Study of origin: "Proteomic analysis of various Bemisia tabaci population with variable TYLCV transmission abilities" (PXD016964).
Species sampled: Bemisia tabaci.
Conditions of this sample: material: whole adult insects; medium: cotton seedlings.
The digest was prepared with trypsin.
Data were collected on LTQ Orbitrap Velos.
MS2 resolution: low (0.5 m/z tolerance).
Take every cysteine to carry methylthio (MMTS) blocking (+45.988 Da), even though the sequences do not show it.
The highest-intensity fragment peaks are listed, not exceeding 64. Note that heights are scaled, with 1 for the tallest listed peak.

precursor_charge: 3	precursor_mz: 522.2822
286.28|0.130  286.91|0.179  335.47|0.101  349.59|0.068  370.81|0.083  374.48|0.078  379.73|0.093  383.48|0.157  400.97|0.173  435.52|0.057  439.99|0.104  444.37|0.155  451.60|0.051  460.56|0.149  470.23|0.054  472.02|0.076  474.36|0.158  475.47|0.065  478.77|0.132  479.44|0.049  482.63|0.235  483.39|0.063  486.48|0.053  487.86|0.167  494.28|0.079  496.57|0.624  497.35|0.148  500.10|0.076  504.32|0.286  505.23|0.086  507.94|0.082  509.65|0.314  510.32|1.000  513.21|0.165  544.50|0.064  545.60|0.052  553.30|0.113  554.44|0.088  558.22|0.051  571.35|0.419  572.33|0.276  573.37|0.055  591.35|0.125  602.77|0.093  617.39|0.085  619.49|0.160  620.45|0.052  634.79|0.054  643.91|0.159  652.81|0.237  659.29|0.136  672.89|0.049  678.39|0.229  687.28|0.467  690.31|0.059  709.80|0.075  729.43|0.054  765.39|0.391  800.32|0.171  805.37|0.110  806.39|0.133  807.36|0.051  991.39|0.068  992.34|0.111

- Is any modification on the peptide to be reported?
  No, none.

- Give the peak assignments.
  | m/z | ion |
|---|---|
| 591.35 | y5 |
| 678.39 | y6 +S |
| 765.39 | y7 +S |
| 383.48 | y7²⁺ |
| 439.99 | y8²⁺ +I |
| 504.32 | y9²⁺ +E |
| 617.39 | y11²⁺ +PE |
| 652.81 | y12²⁺ +A |
| 558.22 | b5 |
| 687.28 | b6 +E |
| 800.32 | b7 +I |
| 400.97 | b7²⁺ |
| 444.37 | b8²⁺ +S |
| 487.86 | b9²⁺ +S |
| 553.30 | b10²⁺ +M |
| 602.77 | b11²⁺ +V |
| 709.80 | b13²⁺ +LT |
| 478.77 | b9-H2O²⁺ |
| 659.29 | b12²⁺ or a6 |

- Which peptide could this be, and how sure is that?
  - IFAPEEISSMVLTK (0.99)